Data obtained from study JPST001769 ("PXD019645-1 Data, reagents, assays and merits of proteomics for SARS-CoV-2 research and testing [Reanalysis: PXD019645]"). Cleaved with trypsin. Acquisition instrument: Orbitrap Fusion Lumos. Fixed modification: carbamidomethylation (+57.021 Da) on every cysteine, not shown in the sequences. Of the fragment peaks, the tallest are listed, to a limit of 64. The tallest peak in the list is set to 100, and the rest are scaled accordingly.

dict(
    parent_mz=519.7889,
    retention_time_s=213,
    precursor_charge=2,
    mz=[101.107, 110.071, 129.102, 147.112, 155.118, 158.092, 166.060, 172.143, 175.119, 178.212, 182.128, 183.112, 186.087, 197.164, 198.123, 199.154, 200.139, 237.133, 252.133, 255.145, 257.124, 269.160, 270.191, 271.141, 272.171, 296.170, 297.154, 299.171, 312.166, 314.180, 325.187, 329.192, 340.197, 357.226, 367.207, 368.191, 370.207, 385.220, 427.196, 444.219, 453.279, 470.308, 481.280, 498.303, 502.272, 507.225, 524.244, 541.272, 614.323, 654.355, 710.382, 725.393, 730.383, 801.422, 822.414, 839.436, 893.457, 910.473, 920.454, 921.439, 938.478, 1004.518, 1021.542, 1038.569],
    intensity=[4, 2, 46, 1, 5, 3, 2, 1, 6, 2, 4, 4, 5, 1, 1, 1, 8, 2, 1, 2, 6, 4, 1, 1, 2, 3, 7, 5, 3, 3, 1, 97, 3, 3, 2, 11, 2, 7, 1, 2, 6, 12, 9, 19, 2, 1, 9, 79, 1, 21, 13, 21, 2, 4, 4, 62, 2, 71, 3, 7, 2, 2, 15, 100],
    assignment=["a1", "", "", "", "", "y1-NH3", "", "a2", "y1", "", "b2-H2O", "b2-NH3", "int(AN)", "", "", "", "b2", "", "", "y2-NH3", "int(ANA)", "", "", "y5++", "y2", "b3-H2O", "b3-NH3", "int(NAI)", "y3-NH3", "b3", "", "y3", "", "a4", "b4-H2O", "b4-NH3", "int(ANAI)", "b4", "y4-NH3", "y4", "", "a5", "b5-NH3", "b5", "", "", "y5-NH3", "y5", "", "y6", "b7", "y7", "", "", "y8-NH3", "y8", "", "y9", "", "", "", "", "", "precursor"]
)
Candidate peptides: {"KANAIPDGPR": "99%"}
Chemical formula: C44H75N15O14
Theoretical neutral mass: 1037.5618 Da
Precursor error: +1.4 ppm
Intensity explained: 83%
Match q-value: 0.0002
Precursor neutral mass: 1037.563 Da